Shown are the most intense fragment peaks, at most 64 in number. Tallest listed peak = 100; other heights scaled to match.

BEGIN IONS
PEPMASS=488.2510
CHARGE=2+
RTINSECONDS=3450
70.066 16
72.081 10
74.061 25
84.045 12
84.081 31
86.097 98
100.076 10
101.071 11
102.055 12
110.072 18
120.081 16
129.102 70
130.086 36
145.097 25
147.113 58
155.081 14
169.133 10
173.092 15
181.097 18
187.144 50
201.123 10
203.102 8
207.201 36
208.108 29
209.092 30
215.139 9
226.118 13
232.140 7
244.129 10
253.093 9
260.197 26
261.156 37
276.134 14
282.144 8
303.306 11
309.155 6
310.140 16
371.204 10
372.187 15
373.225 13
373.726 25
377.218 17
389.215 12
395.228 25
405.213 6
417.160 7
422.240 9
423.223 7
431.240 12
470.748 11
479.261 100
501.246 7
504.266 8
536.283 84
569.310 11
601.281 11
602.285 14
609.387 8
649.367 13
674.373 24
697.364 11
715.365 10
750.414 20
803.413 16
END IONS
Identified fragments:
147.113,y1 +K
260.197,y2 +I
504.266,y4 +ED
674.373,y6 +GI
803.413,y7 +E
173.092,b2 +AT
601.281,b6
129.102,y1-H2O
130.086,y1-NH3
155.081,b2-H2O
145.097,a2
74.061,imm T
84.045,imm E-H2O
84.081,imm K-NH3
86.097,imm L/I
102.055,imm E
Match: ATEGIEDIK
Match probability: 99%
Error: -4.7 ppm
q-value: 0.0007
Source protein: Zinc finger MYM-type protein 4 (Zmym4, A2A791)
Protein positions: 1027-1035
Precursor neutral mass: 974.487 Da
Order not shown by the fragments: A1-T2, G4-I5

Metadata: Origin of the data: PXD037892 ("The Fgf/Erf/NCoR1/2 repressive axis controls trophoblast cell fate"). The sample analysed here came from Mus musculus. Sample conditions: strain: TSGFP trophoblast stem cell line; material: trophoblast stem cells; genotype: Tbl1x-3xFlag overexpression; treatment: PD0325901; dose: 3 µM; extract: anti-FLAG co-immunoprecipitation of nuclear extract, on-bead digest; method: Q Exactive HF. The proteins underwent trypsin digestion. Fragmentation was carried out by HCD.